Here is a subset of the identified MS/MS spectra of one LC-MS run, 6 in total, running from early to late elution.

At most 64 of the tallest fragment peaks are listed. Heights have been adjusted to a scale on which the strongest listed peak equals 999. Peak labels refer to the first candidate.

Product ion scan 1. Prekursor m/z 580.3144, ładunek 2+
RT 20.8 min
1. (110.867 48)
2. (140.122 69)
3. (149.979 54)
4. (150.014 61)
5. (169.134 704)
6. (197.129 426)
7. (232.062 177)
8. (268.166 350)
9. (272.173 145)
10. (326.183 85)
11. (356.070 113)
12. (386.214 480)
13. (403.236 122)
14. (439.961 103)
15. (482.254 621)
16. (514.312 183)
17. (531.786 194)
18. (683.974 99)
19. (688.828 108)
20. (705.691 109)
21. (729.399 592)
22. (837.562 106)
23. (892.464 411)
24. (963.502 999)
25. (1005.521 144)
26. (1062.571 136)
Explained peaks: 386.214 y4; 514.312 y5; 729.399 y7; 892.464 y8; 963.502 y9; 482.254 y9^2; 1062.571 y10; 531.786 y10^2; 197.129 b2; 268.166 b3; 169.134 a2
Likeliest peptide: PVAYSQKPGGR, 99%

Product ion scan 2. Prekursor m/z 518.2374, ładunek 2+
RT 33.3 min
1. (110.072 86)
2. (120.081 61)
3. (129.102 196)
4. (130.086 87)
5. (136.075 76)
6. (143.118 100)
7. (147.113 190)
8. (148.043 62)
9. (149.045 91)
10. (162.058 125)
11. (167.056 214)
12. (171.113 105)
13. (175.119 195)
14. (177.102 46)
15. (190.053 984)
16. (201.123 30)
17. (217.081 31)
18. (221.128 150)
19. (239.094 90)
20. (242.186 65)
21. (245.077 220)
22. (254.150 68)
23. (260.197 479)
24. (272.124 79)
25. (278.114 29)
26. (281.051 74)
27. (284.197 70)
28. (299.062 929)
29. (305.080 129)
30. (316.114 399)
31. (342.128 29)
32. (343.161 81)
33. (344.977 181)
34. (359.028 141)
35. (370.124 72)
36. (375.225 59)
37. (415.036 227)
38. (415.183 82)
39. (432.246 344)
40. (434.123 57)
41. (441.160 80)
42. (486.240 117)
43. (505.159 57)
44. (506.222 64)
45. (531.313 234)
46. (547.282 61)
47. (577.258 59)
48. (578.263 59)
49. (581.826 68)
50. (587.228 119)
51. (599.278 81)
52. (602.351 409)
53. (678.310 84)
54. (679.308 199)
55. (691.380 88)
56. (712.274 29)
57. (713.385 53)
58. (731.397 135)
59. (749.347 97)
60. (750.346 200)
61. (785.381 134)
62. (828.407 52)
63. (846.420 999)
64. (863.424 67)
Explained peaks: 147.113 y1; 260.197 y2; 375.225 y3; 432.246 y4; 531.313 y5; 602.351 y6; 731.397 y7; 846.420 y8; 190.053 b1; 305.080 b2; 434.123 b3; 505.159 b4; 129.102 y1-H2O; 130.086 y1-NH3; 242.186 y2-H2O; 713.385 y7-H2O; 828.407 y8-H2O; 370.124 b3-CH4SO; 441.160 b4-CH4SO; 712.274 b7-CH4SO; 162.058 a1; 486.240 precursor-CH4SO^2; 143.118 int AV-CO; 171.113 int AV; 217.081 int DE-CO; 245.077 int DE; 272.124 int VGD; 316.114 int DEA; 343.161 int AVGD; 415.183 int DEAV
Likeliest peptide: (ac)-M(ox)DEAVGDLK, 99%

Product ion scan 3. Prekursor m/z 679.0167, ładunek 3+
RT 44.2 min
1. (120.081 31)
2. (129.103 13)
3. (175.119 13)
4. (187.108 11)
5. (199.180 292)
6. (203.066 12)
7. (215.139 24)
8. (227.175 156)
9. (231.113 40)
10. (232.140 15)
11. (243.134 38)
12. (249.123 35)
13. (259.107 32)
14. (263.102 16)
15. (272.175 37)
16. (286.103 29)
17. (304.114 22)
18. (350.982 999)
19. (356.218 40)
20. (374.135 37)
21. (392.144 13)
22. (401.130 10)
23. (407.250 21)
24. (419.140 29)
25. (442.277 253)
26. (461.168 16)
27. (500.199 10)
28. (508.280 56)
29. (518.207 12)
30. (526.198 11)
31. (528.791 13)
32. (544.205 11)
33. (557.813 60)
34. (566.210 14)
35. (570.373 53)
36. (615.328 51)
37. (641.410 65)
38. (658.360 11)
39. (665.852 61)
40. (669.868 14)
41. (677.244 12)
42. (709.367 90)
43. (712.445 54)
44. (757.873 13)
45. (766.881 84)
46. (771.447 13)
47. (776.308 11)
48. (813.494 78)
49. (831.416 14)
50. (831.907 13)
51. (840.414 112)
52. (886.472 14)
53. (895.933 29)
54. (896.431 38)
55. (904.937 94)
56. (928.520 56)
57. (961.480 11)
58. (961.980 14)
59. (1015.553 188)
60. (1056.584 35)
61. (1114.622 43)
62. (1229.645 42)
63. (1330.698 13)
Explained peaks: 175.119 y1; 232.140 y2; 442.277 y4; 570.373 y5; 641.410 y6; 712.445 y7; 813.494 y8; 407.250 y8^2; 928.520 y9; 1015.553 y10; 508.280 y10^2; 1114.622 y11; 557.813 y11^2; 1229.645 y12; 615.328 y12^2; 1330.698 y13; 665.852 y13^2; 709.367 y14^2; 766.881 y15^2; 840.414 y16^2; 904.937 y17^2; 961.480 y18^2; 227.175 b2; 356.218 b3; 757.873 y15-H2O^2; 831.416 y16-H2O^2; 831.907 y16-NH3^2; 895.933 y17-H2O^2; 896.431 y17-NH3^2; 199.180 a2; 187.108 int VS; 203.066 int DS; 215.139 int LE-CO; 243.134 int LE; 263.102 int FD; 286.103 int DST-H2O; 304.114 int DST; 374.135 int EFD-H2O; 392.144 int EFD; 419.140 int DSTN(deam); 120.081 imm F; 961.980 y18^2 M+1
Likeliest peptide: LLEFDSTN(deam)VSDTAAKPLGR, 99%

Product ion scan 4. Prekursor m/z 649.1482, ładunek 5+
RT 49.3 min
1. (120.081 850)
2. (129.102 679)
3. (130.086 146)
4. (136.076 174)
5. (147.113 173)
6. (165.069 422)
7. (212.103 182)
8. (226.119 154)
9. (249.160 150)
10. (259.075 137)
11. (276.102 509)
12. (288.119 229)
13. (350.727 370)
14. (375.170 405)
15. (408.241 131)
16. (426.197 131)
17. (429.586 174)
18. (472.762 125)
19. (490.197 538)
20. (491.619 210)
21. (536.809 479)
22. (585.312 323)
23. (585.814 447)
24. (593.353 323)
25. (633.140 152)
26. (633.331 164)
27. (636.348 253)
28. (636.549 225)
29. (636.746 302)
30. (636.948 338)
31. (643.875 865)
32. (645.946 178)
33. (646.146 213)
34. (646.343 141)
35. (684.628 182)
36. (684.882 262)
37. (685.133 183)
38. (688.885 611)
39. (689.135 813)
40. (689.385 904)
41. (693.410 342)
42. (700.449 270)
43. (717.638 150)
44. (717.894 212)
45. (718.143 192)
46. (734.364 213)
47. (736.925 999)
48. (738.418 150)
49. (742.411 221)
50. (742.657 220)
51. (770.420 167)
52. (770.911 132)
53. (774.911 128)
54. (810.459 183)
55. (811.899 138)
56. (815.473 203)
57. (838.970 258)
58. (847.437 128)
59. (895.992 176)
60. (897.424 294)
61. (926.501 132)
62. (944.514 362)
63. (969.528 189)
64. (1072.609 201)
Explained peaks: 147.113 y1; 700.449 y7; 350.727 y7^2; 815.473 y8; 408.241 y8^2; 944.514 y9; 472.762 y9^2; 1072.609 y10; 536.809 y10^2; 593.353 y11^2; 643.875 y12^2; 429.586 y12^3; 693.410 y13^2; 736.925 y14^2; 491.619 y14^3; 810.459 y15^2; 838.970 y16^2; 895.992 y17^2; 969.528 y18^2; 276.102 b2; 375.170 b3; 490.197 b4; 811.899 b14^2; 129.102 y1-H2O; 130.086 y1-NH3; 926.501 y9-H2O; 212.103 b2-CH4SO; 259.075 b2-NH3; 426.197 b4-CH4SO; 636.348 precursor-CH4SO^5; 226.119 int PQ; 120.081 imm F; 136.076 imm Y; 636.549 precursor-CH4SO^5 M+1; 636.746 precursor-CH4SO^5 M+2; 636.948 precursor-CH4SO^5 M+3
Likeliest peptide: M(ox)QVDPQKYKGIFNGFSVTLKEDGVRGLAK, 99%

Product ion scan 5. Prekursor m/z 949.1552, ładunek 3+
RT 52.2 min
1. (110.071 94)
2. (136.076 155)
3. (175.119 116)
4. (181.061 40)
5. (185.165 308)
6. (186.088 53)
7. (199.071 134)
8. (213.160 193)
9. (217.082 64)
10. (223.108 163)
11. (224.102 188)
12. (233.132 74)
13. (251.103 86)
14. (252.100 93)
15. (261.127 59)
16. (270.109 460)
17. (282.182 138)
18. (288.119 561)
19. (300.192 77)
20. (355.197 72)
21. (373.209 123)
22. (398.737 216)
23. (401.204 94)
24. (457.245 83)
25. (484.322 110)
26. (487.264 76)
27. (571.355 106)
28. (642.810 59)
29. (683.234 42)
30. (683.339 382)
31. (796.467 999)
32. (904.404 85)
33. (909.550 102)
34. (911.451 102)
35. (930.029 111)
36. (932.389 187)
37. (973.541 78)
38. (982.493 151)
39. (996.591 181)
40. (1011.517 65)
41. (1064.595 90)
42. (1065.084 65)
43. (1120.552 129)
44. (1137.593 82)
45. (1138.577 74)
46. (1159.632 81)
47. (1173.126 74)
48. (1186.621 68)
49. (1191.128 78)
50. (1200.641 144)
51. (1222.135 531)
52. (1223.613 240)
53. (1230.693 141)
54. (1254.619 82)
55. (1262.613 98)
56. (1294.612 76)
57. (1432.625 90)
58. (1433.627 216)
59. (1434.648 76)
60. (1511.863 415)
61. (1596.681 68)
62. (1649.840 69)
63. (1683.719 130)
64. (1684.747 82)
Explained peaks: 175.119 y1; 484.322 y4; 571.355 y5; 796.467 y7; 398.737 y7^2; 909.550 y8; 996.591 y9; 1159.632 y10; 1230.693 y11; 1511.863 y14; 930.029 y17^2; 973.541 y18^2; 1064.595 y20-NH3^2; 282.182 int ALP; 110.071 imm H; 136.076 imm Y
Likeliest peptide: (carb)-ESALPC(cam)QASPLHPALAYSLPQSPIVR, 90%

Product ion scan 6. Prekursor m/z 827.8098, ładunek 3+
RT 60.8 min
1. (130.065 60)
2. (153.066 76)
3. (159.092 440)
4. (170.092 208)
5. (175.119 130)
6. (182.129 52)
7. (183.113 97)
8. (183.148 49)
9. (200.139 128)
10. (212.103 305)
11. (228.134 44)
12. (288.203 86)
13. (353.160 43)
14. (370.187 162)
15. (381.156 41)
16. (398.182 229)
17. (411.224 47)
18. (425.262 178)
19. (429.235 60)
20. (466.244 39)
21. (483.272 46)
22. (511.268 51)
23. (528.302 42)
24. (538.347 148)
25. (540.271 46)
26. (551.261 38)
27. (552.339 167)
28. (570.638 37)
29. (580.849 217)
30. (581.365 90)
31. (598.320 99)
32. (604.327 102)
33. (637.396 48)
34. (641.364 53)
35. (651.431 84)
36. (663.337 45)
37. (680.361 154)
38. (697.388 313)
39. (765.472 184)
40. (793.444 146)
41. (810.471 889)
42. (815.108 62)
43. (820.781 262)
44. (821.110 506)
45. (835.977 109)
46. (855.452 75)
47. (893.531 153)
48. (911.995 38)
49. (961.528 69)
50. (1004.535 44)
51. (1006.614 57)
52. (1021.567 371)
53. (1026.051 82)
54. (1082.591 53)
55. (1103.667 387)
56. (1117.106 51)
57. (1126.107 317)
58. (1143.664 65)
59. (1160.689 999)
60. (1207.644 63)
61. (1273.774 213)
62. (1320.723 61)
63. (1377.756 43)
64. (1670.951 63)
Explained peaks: 175.119 y1; 288.203 y2; 425.262 y3; 538.347 y4; 651.431 y5; 765.472 y6; 893.531 y7; 1006.614 y8; 1103.667 y9; 552.339 y9^2; 1160.689 y10; 580.849 y10^2; 1273.774 y11; 637.396 y11^2; 1670.951 y14; 835.977 y14^2; 1143.664 y10-NH3; 680.361 b6-H2O; 793.444 b7-H2O; 1004.535 b9-H2O; 200.139 int NL-CO; 212.103 int PN; 228.134 int NL; 398.182 int PNW; 429.235 int VSLE; 511.268 int IPNW; 159.092 imm W
Likeliest peptide: (ac)-QVSLEVIPNWLGPLQNLLHIR, 90%

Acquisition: The sample analysed here came from Homo sapiens. Cleaved with trypsin. Precursors were fragmented using HCD.